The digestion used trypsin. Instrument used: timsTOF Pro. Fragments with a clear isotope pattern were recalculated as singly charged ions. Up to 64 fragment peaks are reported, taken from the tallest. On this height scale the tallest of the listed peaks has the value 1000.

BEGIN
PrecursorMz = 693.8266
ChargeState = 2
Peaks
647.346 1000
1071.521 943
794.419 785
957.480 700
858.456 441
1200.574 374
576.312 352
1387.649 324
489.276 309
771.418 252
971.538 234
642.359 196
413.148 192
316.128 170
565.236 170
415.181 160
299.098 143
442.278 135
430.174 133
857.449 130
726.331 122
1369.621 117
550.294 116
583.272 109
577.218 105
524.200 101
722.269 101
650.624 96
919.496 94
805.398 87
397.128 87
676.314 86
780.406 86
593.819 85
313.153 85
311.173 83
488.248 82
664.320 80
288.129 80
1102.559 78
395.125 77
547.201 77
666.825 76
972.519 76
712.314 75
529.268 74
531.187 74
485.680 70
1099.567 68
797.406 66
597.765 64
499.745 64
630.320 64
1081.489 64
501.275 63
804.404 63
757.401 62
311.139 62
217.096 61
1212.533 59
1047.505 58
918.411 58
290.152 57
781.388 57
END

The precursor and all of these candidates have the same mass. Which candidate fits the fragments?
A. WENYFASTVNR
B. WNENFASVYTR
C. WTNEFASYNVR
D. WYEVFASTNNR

The answer is A. Ion matches (b and y): 10 for A, 4 for B, 3 for C and 2 for D.

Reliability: high
Peak assignments: 288.129 -> a2, 311.139 -> internal-YF, 316.128 -> b2, 413.148 -> b3-NH3, 430.174 -> b3, 489.276 -> y4, 576.312 -> y5, 630.320 -> y6-NH3, 647.346 -> y6, 794.419 -> y7, 957.480 -> y8, 1071.521 -> y9, 1200.574 -> y10, 1212.533 -> b10